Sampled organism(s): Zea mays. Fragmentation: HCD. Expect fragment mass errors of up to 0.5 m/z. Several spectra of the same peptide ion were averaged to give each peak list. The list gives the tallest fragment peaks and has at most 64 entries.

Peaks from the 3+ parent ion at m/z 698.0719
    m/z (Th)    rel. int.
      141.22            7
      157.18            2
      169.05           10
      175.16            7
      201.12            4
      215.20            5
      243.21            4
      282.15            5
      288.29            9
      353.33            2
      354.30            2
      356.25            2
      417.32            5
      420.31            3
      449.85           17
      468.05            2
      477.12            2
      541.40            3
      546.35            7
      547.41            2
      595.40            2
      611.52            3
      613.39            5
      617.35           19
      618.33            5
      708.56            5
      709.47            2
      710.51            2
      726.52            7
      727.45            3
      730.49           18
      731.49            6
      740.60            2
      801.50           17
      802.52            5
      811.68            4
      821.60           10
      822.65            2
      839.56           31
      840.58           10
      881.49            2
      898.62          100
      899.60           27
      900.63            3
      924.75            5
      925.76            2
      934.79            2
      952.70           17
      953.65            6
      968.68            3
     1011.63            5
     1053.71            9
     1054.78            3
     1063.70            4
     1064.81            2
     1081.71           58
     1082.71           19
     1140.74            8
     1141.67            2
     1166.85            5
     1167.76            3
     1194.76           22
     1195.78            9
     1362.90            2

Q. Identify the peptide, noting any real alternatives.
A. EIVRDILIELPAIAEELR - confident, 99%

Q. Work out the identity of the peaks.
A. 157.18 [y1-H2O], 175.16 [y1], 215.20 [a2], 243.21 [b2], 288.29 [y2], 417.32 [y3], 420.31 [b7^2], 449.85 [y8^2], 541.40 [b9^2], 546.35 [y4], 547.41 [y4+i], 613.39 [b5], 617.35 [y5], 618.33 [y5+i], 708.56 [b6-H2O], 726.52 [b6], 727.45 [b6+i], 730.49 [y6], 801.50 [y7], 802.52 [y7+i], 821.60 [b7-H2O], 822.65 [b7-H2O+i], 839.56 [b7], 840.58 [b7+i], 881.49 [y8-NH3], 898.62 [y8], 899.60 [y8+i], 924.75 [a8], 952.70 [b8], 953.65 [b8+i], 1011.63 [y9], 1053.71 [a9], 1063.70 [b9-H2O], 1064.81 [b9-H2O+i], 1081.71 [b9], 1082.71 [b9+i], 1140.74 [y10], 1141.67 [y10+i], 1194.76 [b10], 1195.78 [b10+i], 1362.90 [b12]

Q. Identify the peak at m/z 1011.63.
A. The ion y9 gives the peak at m/z 1011.63; it corresponds to the last 9 residues (LPAIAEELR), charge 1+.

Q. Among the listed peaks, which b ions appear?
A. b2, b5, b6, b7, b8, b9, b10 and b12.

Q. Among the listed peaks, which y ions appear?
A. y1, y2, y3, y4, y5, y6, y7, y8, y9 and y10.